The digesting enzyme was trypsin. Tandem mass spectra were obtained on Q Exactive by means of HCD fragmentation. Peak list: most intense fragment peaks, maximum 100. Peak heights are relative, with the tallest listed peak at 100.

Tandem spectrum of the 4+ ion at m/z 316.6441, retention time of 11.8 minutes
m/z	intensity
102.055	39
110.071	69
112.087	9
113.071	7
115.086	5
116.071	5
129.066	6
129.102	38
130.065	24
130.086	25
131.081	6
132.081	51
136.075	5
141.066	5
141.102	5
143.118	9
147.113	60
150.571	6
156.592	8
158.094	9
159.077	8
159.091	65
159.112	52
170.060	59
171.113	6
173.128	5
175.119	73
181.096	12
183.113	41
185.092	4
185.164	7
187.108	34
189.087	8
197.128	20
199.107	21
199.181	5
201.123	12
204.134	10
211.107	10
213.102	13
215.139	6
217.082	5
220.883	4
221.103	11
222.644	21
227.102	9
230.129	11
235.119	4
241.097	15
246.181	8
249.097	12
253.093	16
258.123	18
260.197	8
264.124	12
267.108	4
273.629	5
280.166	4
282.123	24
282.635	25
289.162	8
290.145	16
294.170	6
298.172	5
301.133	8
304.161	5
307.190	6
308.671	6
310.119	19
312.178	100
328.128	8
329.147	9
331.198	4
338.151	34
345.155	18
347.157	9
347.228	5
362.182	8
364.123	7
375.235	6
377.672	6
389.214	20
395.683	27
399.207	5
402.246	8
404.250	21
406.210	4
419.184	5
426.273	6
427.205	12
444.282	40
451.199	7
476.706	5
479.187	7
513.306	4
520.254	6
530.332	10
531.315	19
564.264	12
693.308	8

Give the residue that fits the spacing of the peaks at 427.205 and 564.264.
Subtraction gives 137.059, which matches the residue mass of histidine (H) (137.059).

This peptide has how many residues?
The peptide has 10 residues.

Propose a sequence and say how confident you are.
WASEPEHDHR 99%

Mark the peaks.
102.055: E immonium; 110.071: H immonium; 112.087: R-NH3 immonium; 156.592: y2++; 158.094: y1-NH3; 159.091: W immonium; 175.119: y1; 230.129: a2; 258.123: b2; 264.124: y6+++; 273.629: y4-H2O++; 282.635: y4++; 294.170: y2-H2O; 312.178: y2; 338.151: y5-H2O++; 345.155: b3; 347.157: y5++; 395.683: y6++; 419.184: b7++; 427.205: y3; 451.199: y7-H2O++; 479.187: int PEHD; 564.264: y4; 693.308: y5